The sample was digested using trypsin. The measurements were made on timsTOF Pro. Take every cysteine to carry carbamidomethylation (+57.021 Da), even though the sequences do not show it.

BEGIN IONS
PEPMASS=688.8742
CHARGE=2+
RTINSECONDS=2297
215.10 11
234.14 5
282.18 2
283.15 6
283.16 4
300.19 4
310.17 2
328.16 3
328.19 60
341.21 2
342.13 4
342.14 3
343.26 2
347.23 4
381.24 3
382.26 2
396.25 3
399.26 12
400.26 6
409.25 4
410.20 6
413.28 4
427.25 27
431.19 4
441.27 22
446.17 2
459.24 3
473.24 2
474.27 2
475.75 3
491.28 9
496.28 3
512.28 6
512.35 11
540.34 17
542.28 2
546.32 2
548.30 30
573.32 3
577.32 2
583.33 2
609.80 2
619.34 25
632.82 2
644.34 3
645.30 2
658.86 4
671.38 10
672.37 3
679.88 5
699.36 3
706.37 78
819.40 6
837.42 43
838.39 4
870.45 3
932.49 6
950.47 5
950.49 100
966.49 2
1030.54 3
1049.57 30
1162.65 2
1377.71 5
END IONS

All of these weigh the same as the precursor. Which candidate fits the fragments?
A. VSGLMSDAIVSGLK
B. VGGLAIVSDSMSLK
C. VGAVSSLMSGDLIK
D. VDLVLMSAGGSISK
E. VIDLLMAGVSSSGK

Candidate D. Matched fragment ions of the b and y series: 0 for A, 2 for B, 0 for C, 18 for D and 3 for E.

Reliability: very high, 99%
Assignments: 234.14 -> y2, 347.23 -> y3, 491.28 -> y5, 548.30 -> y6, 619.34 -> y7, 310.17 -> y7²⁺, 706.37 -> y8, 837.42 -> y9, 950.49 -> y10, 475.75 -> y10²⁺, 1049.57 -> y11, 1162.65 -> y12, 215.10 -> b2, 328.19 -> b3, 427.25 -> b4, 540.34 -> b5, 671.38 -> b6, 1030.54 -> b11, 819.40 -> y9-H2O, 410.20 -> y9-H2O²⁺, 932.49 -> y10-H2O, 573.32 -> y12-NH3²⁺, 409.25 -> b4-H2O, 300.19 -> a3, 399.26 -> a4, 512.35 -> a5, 679.88 -> prec-H2O²⁺, 441.27 -> internal-DLVL